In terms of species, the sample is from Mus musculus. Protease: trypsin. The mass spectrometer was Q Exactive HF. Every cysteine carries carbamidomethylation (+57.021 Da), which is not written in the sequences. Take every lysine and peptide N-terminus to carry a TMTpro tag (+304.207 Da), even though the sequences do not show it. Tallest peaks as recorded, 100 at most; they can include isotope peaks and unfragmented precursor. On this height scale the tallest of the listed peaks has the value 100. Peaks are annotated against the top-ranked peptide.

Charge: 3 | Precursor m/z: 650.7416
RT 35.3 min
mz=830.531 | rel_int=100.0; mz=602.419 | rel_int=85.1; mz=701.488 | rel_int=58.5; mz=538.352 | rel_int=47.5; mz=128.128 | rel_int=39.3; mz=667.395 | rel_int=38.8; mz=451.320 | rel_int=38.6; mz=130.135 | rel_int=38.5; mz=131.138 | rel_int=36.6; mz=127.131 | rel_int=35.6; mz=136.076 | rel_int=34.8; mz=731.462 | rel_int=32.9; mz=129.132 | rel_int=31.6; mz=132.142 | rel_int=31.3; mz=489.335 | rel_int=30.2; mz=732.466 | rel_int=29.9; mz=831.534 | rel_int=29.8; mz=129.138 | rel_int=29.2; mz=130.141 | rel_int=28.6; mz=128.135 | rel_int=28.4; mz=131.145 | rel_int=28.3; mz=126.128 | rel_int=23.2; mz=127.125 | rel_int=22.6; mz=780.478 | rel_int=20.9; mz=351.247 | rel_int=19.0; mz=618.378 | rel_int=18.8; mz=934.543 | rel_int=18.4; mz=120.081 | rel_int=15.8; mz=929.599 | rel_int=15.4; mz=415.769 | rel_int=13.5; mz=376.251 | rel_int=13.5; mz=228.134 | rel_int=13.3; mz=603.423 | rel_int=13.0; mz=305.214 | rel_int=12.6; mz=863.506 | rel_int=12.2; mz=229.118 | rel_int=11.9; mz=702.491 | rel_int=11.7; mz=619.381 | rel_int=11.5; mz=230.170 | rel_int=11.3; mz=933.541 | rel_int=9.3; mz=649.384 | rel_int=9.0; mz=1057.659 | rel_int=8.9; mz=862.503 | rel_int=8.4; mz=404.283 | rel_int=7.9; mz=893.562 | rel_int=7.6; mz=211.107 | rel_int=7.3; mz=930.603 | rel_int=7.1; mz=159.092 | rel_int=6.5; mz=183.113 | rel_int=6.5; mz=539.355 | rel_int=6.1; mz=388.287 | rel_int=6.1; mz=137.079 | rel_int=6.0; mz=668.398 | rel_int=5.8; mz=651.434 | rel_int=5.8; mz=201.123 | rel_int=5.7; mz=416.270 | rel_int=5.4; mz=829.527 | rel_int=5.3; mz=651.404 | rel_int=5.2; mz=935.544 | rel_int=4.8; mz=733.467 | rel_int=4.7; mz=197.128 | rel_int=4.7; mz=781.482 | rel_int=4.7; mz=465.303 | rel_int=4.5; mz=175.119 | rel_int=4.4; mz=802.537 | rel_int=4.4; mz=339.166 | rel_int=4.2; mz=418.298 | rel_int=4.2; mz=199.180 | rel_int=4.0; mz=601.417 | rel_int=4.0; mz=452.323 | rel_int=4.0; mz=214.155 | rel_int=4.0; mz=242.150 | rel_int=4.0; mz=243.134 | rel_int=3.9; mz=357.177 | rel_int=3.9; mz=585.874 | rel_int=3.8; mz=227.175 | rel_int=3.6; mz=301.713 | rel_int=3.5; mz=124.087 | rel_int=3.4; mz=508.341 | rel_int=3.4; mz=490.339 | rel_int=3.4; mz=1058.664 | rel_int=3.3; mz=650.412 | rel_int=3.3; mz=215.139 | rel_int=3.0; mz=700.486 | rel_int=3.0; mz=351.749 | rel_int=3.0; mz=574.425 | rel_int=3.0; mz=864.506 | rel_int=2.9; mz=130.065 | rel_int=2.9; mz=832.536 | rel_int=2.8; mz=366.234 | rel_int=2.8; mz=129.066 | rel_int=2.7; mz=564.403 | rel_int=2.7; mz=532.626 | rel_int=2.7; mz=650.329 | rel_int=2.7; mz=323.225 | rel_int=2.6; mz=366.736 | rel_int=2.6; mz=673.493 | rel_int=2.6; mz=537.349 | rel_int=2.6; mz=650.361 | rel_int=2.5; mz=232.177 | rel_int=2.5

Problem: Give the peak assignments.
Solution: 126.128 reporter ion, 127.125 reporter ion, 127.131 reporter ion, 128.128 reporter ion, 128.135 reporter ion, 129.132 reporter ion, 129.138 reporter ion, 130.135 reporter ion, 130.141 reporter ion, 131.138 reporter ion, 131.145 reporter ion, 132.142 reporter ion, 199.180 internal-LL-CO, 201.123 internal-VE-CO, 211.107 internal-VE-H2O, 214.155 internal-QL-CO, 215.139 internal-LE-CO, 227.175 internal-LL, 228.134 internal-VQ, 229.118 internal-VE, 242.150 internal-QL, 243.134 internal-LE, 305.214 cleaved tag, 339.166 internal-EVQ-H2O, 357.177 internal-EVQ, 376.251 b1, 451.320 y1, 452.323 y1 isotope, 489.335 b2, 490.339 b2 isotope, 538.352 y2, 539.355 y2 isotope, 574.425 a3, 602.419 b3, 603.423 b3 isotope, 649.384 y3-H2O, 667.395 y3, 668.398 y3 isotope, 673.493 a4, 701.488 b4, 702.491 b4 isotope, 780.478 y4, 781.482 y4 isotope, 802.537 a5, 830.531 b5, 831.534 b5 isotope, 832.536 b5 2nd isotope, 893.562 y5, 929.599 b6, 930.603 b6 isotope, 1057.659 b7, 1058.664 b7 isotope

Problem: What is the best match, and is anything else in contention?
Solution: ALLVEVQLLESK [very high]

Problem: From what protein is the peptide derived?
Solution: 26S proteasome non-ATPase regulatory subunit 11 (Psmd11, Q8BG32), residues 164 to 175.

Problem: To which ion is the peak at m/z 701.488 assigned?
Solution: m/z 701.488 = b4; the first 4 residues (ALLV), charge 1+.

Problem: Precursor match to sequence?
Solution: By calculation the m/z is 650.7425, which means an error of -1.5 ppm.